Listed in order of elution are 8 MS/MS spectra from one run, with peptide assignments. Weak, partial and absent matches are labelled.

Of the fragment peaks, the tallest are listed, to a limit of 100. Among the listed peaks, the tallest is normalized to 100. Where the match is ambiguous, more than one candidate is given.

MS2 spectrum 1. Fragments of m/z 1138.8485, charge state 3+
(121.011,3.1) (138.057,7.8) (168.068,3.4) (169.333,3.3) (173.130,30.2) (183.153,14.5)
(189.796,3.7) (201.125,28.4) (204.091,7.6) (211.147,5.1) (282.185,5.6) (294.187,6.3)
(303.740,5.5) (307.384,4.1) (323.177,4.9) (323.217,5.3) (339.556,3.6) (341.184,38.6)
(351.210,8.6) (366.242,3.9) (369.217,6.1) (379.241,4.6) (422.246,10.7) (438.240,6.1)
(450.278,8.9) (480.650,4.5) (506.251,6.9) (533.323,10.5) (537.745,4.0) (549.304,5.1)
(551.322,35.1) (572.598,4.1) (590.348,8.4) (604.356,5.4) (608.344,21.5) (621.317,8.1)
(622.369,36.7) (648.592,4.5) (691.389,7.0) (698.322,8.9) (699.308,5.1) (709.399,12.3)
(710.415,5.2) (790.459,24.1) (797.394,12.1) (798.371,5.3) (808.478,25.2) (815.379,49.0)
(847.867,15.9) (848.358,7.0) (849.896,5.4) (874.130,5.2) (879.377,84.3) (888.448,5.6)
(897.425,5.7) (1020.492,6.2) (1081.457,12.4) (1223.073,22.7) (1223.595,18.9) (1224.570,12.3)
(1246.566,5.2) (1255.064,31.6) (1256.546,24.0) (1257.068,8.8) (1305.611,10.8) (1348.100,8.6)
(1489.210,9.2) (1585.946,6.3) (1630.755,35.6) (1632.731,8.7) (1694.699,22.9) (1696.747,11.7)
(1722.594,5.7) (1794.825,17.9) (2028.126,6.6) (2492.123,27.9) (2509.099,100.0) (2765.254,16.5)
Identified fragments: a2 = 173.130; b2 = 201.125; internal PIA = 282.185; b4-H3PO4 = 341.184; internal PIAS = 369.217; b5-H3PO4 = 438.240; y4 = 506.251; b6-H3PO4 = 551.322; b7-H3PO4 = 622.369; b8-H3PO4 = 709.399; b9-H3PO4 = 808.478; y7-CH4SO = 815.379; y15++ = 847.867; y7 = 879.377; y9 = 1081.457; y24-NH3++ = 1246.566; y24++ = 1255.064; y26++ = 1348.100; y15 = 1694.699; y24-NH3 = 2492.123; y24 = 2509.099
What it could be:
1. TVGT[Phospho]PIASVPGSTNTGTVPGSEKDSDPM[Oxidation]ETEEK: fairly high
Precursor mass error: +4.9 ppm | Taxon: Mus musculus

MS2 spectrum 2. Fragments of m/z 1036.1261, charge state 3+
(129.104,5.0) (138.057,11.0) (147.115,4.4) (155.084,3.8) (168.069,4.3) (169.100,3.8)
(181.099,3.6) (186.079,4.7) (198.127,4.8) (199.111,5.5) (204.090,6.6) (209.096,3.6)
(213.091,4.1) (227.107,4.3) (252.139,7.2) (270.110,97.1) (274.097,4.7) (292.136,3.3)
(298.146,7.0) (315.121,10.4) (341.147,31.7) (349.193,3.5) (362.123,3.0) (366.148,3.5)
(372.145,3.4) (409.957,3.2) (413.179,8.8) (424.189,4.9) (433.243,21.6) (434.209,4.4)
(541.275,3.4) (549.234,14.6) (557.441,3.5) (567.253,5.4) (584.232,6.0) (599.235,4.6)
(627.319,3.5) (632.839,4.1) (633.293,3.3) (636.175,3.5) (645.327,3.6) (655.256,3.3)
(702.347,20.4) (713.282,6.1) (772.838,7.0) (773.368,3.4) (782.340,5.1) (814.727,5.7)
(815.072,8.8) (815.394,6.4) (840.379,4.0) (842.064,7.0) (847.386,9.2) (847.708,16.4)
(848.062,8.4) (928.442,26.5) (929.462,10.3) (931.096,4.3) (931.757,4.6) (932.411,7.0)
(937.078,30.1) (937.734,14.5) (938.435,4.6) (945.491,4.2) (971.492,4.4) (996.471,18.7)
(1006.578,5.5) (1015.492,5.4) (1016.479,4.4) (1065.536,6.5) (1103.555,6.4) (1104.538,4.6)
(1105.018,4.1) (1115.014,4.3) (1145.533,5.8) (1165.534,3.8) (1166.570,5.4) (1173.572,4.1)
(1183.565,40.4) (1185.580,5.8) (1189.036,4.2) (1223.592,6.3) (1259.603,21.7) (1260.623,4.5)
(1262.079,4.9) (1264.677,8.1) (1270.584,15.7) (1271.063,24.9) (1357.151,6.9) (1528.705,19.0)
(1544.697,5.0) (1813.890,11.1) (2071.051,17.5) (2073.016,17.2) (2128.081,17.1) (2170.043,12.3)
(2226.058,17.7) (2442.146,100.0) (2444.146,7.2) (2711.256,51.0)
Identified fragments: y1-H2O = 129.104; y1 = 147.115; a2 = 199.111; b2-H2O = 209.096; b2 = 227.107; internal PGD = 270.110; b3 = 298.146; internal APGD = 341.147; internal PGDPG = 424.189; y4 = 433.243; b5-H2O = 434.209; b6-H2O = 549.234; b6 = 567.253; y6-H2O = 627.319; y6 = 645.327; y7 = 702.347; y15++ = 772.838; y9 = 928.442; y27+++ = 937.078; y10 = 1015.492; y21-NH3++ = 1105.018; y12-H2O = 1165.534; y12 = 1183.565; y24-NH3++ = 1262.079; y24++ = 1270.584; b25-H2O++ = 1271.063; b15-H2O = 1544.697; y17 = 1813.890; y20-H3PO4 = 2071.051; y21-H3PO4 = 2128.081; y21 = 2226.058; y24-H3PO4 = 2442.146; y27-H3PO4 = 2711.256
What it could be:
1. EPAPGDPGC[Carbamidomethyl]GPEELRPPS[Phospho]PASPEGPDTGQK: fairly high
Precursor mass error: +5.7 ppm | Taxon: Mus musculus

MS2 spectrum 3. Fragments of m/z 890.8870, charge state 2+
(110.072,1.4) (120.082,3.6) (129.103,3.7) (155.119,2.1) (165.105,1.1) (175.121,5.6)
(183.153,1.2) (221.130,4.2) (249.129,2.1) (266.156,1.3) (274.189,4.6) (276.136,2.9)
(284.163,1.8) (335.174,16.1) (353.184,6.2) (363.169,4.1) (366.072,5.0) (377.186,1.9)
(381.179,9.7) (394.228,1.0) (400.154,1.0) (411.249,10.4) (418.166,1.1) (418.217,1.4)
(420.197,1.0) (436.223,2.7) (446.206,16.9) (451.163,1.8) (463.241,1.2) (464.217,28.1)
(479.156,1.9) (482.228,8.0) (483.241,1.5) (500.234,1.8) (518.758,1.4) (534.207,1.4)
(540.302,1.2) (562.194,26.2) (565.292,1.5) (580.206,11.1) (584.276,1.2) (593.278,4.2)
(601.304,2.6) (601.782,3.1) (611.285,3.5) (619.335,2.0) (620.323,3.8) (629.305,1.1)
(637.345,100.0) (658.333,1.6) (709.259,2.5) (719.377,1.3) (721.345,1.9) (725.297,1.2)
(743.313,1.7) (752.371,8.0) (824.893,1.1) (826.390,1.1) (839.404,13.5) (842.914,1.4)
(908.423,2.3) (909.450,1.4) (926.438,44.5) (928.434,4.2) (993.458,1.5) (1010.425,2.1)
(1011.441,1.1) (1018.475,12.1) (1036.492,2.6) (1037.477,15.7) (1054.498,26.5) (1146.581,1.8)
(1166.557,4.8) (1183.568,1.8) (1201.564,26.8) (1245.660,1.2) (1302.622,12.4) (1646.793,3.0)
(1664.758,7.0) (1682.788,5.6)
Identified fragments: imm(H) = 110.072; imm(F) = 120.082; y1 = 175.121; y2 = 274.189; internal FQ = 276.136; internal FQS = 363.169; b3 = 366.072; internal TFQ = 377.186; b4-H3PO4 = 381.179; y3-NH3 = 394.228; y3 = 411.249; a4 = 451.163; internal TFQS = 464.217; b4 = 479.156; b5-H3PO4 = 482.228; b5-H2O = 562.194; b5 = 580.206; y5-H2O = 619.335; y5-NH3 = 620.323; b6-H3PO4 = 629.305; y5 = 637.345; b6-H2O = 709.259; y6 = 752.371; y7 = 839.404; y8-H2O = 908.423; y8 = 926.438; y9-H2O = 1036.492; y9-NH3 = 1037.477; y9 = 1054.498; y10-H2O = 1183.568; y10 = 1201.564; y11 = 1302.622
What it could be:
1. [Gln->pyro-Glu]-QS[Phospho]SLTFQSSDPEHVR: low
2. [Gln->pyro-Glu]-QSS[Phospho]LTFQSSDPEHVR: low
Localization is not certain.
Taxon: Mus musculus

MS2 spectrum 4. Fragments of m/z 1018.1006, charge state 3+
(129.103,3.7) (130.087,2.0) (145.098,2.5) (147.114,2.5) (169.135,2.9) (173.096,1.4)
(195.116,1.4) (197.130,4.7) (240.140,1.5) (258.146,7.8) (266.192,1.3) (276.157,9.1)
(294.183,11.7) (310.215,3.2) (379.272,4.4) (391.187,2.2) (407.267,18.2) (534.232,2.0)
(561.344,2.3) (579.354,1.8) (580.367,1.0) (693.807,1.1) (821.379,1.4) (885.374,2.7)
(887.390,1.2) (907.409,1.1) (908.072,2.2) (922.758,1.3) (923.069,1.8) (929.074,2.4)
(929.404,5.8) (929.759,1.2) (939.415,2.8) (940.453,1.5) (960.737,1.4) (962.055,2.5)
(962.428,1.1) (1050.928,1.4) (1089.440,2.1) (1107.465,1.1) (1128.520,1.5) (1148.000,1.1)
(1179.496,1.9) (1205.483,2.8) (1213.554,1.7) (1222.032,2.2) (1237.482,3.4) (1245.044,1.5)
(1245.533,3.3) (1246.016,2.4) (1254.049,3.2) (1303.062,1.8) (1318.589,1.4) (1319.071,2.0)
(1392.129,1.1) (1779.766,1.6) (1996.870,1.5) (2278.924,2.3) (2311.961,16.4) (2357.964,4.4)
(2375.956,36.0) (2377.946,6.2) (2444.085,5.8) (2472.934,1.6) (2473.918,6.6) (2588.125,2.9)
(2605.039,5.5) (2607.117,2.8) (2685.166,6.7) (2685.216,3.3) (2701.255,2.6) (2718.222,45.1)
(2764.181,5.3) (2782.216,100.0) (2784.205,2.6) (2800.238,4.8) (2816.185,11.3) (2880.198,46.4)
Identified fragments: y1-H2O = 129.103; y1-NH3 = 130.087; a2 = 145.098; y1 = 147.114; internal PV-CO = 169.135; b2 = 173.096; internal PP = 195.116; internal PV = 197.130; y2-H2O = 258.146; y2 = 276.157; internal PPV = 294.183; internal PVL = 310.215; y3 = 391.187; internal PPVL = 407.267; b6-H2O = 561.344; b6 = 579.354; y11++ = 693.807; y7-CH4SO = 821.379; y7 = 885.374; y24+++ = 960.737; y18-H3PO4++ = 1089.440; y9 = 1128.520; y20-CH4SO++ = 1205.483; y20++ = 1237.482; y21-H3PO4++ = 1245.044; y19-H3PO4 = 2278.924; y20-H3PO4 = 2375.956; y20 = 2473.918; y22-H3PO4 = 2588.125; y23-H3PO4 = 2685.166; y24-H3PO4 = 2782.216; y24 = 2880.198
What it could be:
1. TAPPVLPTGYDS[Phospho]EEEEESRPM[Oxidation]SYDEK: medium
2. TAPPVLPT[Phospho]GYDSEEEEESRPM[Oxidation]SYDEK: very low
3. TAPPVLPTGYDSEEEEES[Phospho]RPM[Oxidation]SYDEK: very low
Localization is not certain.
Taxon: Mus musculus

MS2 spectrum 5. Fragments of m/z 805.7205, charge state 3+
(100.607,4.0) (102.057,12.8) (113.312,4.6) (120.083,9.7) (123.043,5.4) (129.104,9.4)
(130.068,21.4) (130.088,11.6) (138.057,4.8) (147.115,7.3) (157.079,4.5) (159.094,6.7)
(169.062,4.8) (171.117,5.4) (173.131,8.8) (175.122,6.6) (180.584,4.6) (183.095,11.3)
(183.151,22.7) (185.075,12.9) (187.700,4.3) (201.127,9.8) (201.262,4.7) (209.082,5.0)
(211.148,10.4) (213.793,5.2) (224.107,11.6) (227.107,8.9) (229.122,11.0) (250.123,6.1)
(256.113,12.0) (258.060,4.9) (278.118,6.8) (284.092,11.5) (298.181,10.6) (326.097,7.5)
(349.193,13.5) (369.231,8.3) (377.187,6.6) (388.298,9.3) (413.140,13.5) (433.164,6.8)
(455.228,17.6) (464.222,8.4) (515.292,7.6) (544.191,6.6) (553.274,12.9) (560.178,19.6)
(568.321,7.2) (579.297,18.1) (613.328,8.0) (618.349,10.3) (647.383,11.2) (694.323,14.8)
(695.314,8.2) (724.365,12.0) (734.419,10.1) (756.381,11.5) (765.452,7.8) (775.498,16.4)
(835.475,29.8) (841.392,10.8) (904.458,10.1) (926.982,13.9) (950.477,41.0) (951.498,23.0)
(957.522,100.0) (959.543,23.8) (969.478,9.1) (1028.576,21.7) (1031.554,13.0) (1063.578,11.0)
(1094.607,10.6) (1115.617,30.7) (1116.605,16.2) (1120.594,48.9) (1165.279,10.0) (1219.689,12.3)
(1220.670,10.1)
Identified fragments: imm(E) = 102.057; y1-H2O = 129.104; y1-NH3 = 130.088; y1 = 147.115; imm(W) = 159.094; b2-H3PO4 = 256.113; a2 = 326.097; y3 = 388.298; y6 = 647.383; y7 = 734.419; y8 = 835.475; b9-H3PO4 = 969.478; y20++ = 1031.554; y10 = 1063.578; y11 = 1120.594
What it could be:
1. S[Phospho]WPISISDTEVGLDTSSGDLKK: medium
2. SWPIS[Phospho]ISDTEVGLDTSSGDLKK: very low
Localization is not certain.
Taxon: Mus musculus

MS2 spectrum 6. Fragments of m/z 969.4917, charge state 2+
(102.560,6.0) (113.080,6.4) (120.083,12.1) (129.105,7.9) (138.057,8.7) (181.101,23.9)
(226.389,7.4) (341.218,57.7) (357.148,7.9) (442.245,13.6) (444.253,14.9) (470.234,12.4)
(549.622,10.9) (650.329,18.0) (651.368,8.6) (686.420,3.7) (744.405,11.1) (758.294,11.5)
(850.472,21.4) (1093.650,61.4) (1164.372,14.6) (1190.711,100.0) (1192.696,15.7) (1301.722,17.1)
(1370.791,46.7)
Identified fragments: y3 = 341.218; b5 = 470.234; y14-H3PO4 = 1370.791
What it could be:
1. DSGPLPTPPGVS[Phospho]LLGEPPK: very low
2. DSGPLPT[Phospho]PPGVSLLGEPPK: very low
Localization is not certain.

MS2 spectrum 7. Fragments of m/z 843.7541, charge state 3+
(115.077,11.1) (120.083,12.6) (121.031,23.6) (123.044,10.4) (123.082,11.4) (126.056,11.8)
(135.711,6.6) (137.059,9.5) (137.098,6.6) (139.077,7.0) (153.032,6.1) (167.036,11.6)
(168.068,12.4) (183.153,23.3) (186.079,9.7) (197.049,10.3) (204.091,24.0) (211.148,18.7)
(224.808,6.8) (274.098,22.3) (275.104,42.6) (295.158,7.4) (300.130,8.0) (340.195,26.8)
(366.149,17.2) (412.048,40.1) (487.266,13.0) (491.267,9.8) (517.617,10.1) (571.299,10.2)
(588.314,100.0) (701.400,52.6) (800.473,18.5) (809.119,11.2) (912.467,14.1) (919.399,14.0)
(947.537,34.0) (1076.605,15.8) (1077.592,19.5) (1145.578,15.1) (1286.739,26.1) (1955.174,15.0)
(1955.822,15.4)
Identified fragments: imm(F) = 120.083; y4 = 491.267; y5-NH3 = 571.299; y5 = 588.314; y6 = 701.400; y7 = 800.473; b10-H3PO4 = 919.399; y8 = 947.537; b12-H3PO4 = 1145.578; y11 = 1286.739
What it could be:
1. S[Phospho]AAGSLSSM[Oxidation]ELIPIEFVLPTSQR: low
2. SAAGS[Phospho]LSSM[Oxidation]ELIPIEFVLPTSQR: very low
3. SAAGSLS[Phospho]SM[Oxidation]ELIPIEFVLPTSQR: very low
4. SAAGSLSS[Phospho]M[Oxidation]ELIPIEFVLPTSQR: very low
Localization is not certain.
Taxon: Mus musculus

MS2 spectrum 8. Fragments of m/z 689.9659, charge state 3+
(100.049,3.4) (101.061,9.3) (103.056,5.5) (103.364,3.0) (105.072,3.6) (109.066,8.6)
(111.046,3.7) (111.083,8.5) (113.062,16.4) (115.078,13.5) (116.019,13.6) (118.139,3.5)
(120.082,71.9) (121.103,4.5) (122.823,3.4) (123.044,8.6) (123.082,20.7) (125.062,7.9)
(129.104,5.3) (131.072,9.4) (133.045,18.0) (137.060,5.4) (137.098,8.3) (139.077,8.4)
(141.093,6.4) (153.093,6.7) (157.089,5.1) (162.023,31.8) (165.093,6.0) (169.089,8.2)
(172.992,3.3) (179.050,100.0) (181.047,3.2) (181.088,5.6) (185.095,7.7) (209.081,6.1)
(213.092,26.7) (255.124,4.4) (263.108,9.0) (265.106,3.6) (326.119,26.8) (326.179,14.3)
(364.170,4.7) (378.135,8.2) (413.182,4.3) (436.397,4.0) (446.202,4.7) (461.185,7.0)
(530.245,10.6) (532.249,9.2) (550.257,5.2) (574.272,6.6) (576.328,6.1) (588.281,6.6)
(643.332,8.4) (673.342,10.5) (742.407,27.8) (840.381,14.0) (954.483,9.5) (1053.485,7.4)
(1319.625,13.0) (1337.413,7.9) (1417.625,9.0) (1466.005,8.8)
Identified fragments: imm(F) = 120.082; y1 = 179.050; y2 = 326.119; b3 = 378.135; b12-H3PO4 = 1319.625; b12 = 1417.625
What it could be:
1. FDDSLPS[Phospho]PHELVPDLFC[Carbamidomethyl]: medium
2. FDDS[Phospho]LPSPHELVPDLFC[Carbamidomethyl]: very low
Localization is not certain.
Taxon: Mus musculus

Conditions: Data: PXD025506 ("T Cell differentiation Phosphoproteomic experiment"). The specimen is from Mus musculus. The study asks how T cell receptor, TGF-beta receptor and IL-6 receptor signals combine to shape early kinase signalling during regulatory T cell versus Th17 induction. D10.G4.1 mouse CD4+ T cells were left unactivated or stimulated for 10 min with combinations of CD3/CD28 beads, TGF-beta1 and IL-6 (four biological replicates), and phosphopeptides were quantified label-free. Cells lysed in SDS, S-trap digestion with trypsin, C18 desalting, Fe-NTA phosphopeptide enrichment on AssayMAP Bravo; nanoACQUITY C18 100-min gradient, Q Exactive positive mode DDA, PEAKS label-free quantitation. Sample details: strain: D10.G4.1 T cell line; material: CD4+ T cells; time: 10 min; medium: RPMI 1640 with 10% fetal bovine serum and IL-2; extract: Fe-NTA phosphopeptide enrichment of tryptic digest. The proteins were cleaved with trypsin. MS instrument: Q Exactive HF.